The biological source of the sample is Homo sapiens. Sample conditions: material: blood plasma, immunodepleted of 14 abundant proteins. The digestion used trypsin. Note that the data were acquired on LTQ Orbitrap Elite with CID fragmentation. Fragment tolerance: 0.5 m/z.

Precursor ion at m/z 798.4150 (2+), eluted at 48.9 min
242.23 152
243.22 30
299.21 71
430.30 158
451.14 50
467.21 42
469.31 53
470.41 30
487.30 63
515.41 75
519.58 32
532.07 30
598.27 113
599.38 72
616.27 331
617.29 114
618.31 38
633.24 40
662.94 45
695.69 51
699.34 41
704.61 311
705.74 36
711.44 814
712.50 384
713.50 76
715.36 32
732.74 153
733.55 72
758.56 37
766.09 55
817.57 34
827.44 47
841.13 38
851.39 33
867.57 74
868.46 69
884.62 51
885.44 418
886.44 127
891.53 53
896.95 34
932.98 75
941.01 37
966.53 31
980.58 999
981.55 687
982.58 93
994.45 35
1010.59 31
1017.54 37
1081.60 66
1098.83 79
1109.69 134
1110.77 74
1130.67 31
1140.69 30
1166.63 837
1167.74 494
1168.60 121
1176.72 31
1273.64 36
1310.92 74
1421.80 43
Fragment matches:
980.58 → y9
1166.63 → y11
711.44 → y6
981.55 → y9 isotope
1167.74 → y11 isotope
885.44 → b9
712.50 → y6 isotope
616.27 → b6
430.30 → b4
1109.69 → y10
886.44 → b9 isotope
617.29 → b6 isotope
598.27 → b6-H2O
515.41 → y4
1110.77 → y10 isotope
867.57 → b9-H2O
1081.60 → b11
487.30 → b5
469.31 → b5-H2O
1421.80 → b14
Sequences that fit:
- M[Oxidation]GPKGEPGDPVNLLR, probability 70%
- MGP[Oxidation]KGEPGDPVNLLR, probability 20%
Source protein: Ficolin-3 (FCN3, O75636)
Residues: 71-85
Taxon: Homo sapiens